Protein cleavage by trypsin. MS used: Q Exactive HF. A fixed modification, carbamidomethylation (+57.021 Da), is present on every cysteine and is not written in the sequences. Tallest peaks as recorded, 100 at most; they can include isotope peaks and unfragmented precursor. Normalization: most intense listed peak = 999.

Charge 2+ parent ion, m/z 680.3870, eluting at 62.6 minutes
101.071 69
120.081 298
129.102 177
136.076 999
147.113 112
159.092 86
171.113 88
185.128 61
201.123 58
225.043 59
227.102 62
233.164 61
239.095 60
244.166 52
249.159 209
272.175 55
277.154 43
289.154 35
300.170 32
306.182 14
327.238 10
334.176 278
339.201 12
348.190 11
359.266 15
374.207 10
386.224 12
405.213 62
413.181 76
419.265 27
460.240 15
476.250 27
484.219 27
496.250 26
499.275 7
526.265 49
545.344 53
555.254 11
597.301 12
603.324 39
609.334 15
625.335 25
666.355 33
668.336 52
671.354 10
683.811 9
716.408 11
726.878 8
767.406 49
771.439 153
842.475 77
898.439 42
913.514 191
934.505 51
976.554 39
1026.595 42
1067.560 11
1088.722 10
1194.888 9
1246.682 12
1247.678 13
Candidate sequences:
1. IGYIAAPEWIVK, 0.99
Formula: C67H102N14O16
Calculated monoisotopic mass: 1358.7598 Da
Precursor mass error: -0.3 ppm
Matched intensity: 71%
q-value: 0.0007
Neutral mass: 1358.759 Da
Order taken from the database: P7-E8, I10-V11
Identified fragments:
129.102: y1-H2O
136.076: imm. Y
147.113: y1
159.092: imm. W
171.113: b2
185.128: IA internal
227.102: PE internal
249.159: YI-CO internal
272.175: WI-CO internal
277.154: YI internal
300.170: WI internal
306.182: a3
334.176: b3
348.190: YIA internal
359.266: y3
386.224: y6^2
405.213: GYIA internal
413.181: PEW internal
484.219: APEW internal
526.265: PEWI internal
545.344: y4
625.335: PEWIV internal
771.439: y6
842.475: y7
913.514: y8
1026.595: y9
1246.682: y11
1247.678: y11 iso1